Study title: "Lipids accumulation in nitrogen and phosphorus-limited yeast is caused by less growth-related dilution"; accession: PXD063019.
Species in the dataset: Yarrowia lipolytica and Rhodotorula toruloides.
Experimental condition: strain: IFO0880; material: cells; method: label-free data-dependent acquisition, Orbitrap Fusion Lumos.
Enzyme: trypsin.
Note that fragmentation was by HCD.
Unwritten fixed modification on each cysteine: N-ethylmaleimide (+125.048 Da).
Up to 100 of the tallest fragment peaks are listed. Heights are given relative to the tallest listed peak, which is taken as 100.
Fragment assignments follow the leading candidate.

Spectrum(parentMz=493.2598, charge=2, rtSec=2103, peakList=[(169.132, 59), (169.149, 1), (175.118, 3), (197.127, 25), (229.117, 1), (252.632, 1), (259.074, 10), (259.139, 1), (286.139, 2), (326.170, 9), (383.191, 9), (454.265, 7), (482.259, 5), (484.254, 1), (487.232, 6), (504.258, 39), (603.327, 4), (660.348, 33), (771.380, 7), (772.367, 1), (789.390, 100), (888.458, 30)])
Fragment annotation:
mz,ion
175.12,y1 +R
504.26,y4 +PMT
252.63,y4++
603.33,y5 +V
660.35,y6 +G
789.39,y7 +E
888.46,y8 +V
197.13,b2 +PV
326.17,b3 +E
383.19,b4 +G
482.26,b5 +V
259.14,y2-NH3
487.23,y4-NH3
771.38,y7-H2O
772.37,y7-NH3
169.13,a2
454.27,a5
484.25,prec-H2O++
229.12,internal-VE
286.14,internal-VEG
Rank 1: PVEGVPMTR [99%]
Mods: none
Molecular formula: C42H72N12O13S
Theoretical neutral mass: 984.5063 Da
Precursor error: -1.2 ppm
Cleavages seen: 6 of 8
Precursor neutral mass: 984.505 Da
Residues the ladder does not order: P6-T8